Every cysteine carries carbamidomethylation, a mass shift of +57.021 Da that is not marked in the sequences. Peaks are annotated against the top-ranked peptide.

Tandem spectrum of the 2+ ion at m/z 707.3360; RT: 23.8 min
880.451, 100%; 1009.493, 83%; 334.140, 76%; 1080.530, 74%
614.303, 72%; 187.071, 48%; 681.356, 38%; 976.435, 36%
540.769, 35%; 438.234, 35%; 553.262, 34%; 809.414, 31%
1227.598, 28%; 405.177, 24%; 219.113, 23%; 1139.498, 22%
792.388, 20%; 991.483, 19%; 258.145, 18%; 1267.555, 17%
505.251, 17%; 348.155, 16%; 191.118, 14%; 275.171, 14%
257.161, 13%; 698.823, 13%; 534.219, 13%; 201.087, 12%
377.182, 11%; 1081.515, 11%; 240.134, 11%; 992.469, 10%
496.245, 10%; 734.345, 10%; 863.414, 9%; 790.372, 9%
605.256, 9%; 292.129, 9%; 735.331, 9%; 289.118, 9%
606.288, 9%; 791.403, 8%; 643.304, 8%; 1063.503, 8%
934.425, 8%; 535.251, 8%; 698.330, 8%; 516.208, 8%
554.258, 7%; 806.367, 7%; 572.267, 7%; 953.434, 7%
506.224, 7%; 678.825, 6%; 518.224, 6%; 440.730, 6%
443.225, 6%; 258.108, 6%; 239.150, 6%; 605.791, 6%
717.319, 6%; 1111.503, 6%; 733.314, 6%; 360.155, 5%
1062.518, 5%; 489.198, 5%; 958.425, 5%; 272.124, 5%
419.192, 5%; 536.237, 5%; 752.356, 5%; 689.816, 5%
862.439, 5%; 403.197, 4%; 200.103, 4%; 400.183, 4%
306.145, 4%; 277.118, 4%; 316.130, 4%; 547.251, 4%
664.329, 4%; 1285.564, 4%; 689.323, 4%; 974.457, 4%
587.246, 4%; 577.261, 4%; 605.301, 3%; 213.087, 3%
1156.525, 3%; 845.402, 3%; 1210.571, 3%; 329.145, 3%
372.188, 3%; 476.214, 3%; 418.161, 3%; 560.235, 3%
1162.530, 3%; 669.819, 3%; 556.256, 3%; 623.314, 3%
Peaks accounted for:
| m/z | ion |
|---|---|
| 275.17 | y(2) +QK |
| 438.23 | y(3) +Y |
| 553.26 | y(4) +D |
| 681.36 | y(5) +K |
| 809.41 | y(6) +Q |
| 880.45 | y(7) +A |
| 440.73 | y(7)^2 |
| 1009.49 | y(8) +E |
| 505.25 | y(8)^2 |
| 1080.53 | y(9) +A |
| 540.77 | y(9)^2 |
| 1227.60 | y(10) +F |
| 614.30 | y(10)^2 |
| 678.83 | y(11)^2 +E |
| 187.07 | b(2) +GE |
| 334.14 | b(3) +F |
| 405.18 | b(4) +A |
| 534.22 | b(5) +E |
| 605.26 | b(6) +A |
| 733.31 | b(7) +Q |
| 976.44 | b(9) +KD |
| 1139.50 | b(10) +Y |
| 1267.56 | b(11) +Q |
| 257.16 | y(2)-H2O |
| 258.15 | y(2)-NH3 |
| 535.25 | y(4)-H2O |
| 536.24 | y(4)-NH3 |
| 664.33 | y(5)-NH3 |
| 791.40 | y(6)-H2O |
| 792.39 | y(6)-NH3 |
| 862.44 | y(7)-H2O |
| 991.48 | y(8)-H2O |
| 992.47 | y(8)-NH3 |
| 496.25 | y(8)-H2O^2 |
| 1062.52 | y(9)-H2O |
| 1063.50 | y(9)-NH3 |
| 1210.57 | y(10)-NH3 |
| 605.30 | y(10)-H2O^2 |
| 605.79 | y(10)-NH3^2 |
| 669.82 | y(11)-H2O^2 |
| 316.13 | b(3)-H2O |
| 516.21 | b(5)-H2O |
| 587.25 | b(6)-H2O |
| 958.43 | b(9)-H2O |
| 306.15 | a(3) |
| 377.18 | a(4) |
| 506.22 | a(5) |
| 577.26 | a(6) |
| 1111.50 | a(10) |
| 698.33 | p-H2O^2 |
| 698.82 | p-NH3^2 |
| 191.12 | int. FA-CO |
| 200.10 | int. AQ |
| 201.09 | int. AE |
| 219.11 | int. FA |
| 272.12 | int. AEA |
| 277.12 | int. EF |
| 292.13 | int. YQ |
| 329.15 | int. EAQ |
| 348.16 | int. EFA |
| 372.19 | int. QKD |
| 400.18 | int. AEAQ |
| 419.19 | int. FAEA |
| 443.23 | int. AQKD |
| 606.29 | y(10)-NH3^2+i |
Putative peptide: GEFAEAQKDYQK [very strong]
Modifications: none; Calculated monoisotopic mass: 1412.6572 Da; Share of listed intensity explained: 85%; Backbone bonds with an ion: 11 of 11; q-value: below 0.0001; Species: Chaetomium thermophilum; Neutral mass: 1412.657 Da; Residues whose order the peaks leave open: none

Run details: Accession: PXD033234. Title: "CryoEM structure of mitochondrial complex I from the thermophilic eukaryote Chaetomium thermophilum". The sample was prepared from Thermochaetoides thermophila. Recorded for this sample: material: purified mitochondrial complex I. Enzymatic digestion was performed using trypsin. Instrument used: Orbitrap Fusion Lumos. Fragmentation used: HCD.